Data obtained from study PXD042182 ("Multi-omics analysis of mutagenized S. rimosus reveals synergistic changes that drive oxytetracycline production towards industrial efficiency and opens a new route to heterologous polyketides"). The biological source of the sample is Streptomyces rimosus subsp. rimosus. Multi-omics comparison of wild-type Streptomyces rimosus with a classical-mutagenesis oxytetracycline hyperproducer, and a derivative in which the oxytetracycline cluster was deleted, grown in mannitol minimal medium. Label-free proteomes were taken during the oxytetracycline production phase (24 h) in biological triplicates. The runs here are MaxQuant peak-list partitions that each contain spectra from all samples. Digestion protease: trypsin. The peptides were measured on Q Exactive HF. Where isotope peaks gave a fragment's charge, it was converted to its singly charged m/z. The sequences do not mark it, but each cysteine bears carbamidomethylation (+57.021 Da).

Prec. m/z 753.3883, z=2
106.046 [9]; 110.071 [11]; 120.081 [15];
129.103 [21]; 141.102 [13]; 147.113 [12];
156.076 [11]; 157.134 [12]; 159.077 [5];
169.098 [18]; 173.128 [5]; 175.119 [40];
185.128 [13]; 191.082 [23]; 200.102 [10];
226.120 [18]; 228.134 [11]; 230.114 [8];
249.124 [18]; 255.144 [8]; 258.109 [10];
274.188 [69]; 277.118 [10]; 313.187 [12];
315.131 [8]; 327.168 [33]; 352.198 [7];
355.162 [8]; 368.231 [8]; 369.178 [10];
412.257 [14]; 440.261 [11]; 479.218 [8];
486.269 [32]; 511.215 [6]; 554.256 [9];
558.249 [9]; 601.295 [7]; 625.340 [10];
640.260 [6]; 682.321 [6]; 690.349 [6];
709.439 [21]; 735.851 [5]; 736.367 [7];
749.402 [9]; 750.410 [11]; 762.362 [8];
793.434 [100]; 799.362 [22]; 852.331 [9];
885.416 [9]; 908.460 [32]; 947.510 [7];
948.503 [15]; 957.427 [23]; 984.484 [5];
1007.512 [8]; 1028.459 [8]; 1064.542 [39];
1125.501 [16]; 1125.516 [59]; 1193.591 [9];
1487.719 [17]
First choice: LAQEGVDPAGGAHGVK
Chance of being right: 0.99
Modifications: none; Mass error: -0.9 ppm; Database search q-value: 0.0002; Organism: Streptomyces rimosus; Observed mass: 1504.762 Da; Residues the ladder does not order: L1-A2, G5-V6, P8-A9, G10-A12, H13-V15
What each peak is: [(110.071, "Imm-H"), (129.103, "y1-H2O"), (147.113, "y1"), (157.134, "a2"), (185.128, "b2"), (226.120, "internal PAG"), (313.187, "b3"), (315.131, "internal QEG"), (369.178, "internal GVDP"), (440.261, "y4"), (625.340, "y7"), (793.434, "y9"), (908.460, "y10"), (1064.542, "y12"), (1193.591, "y13")]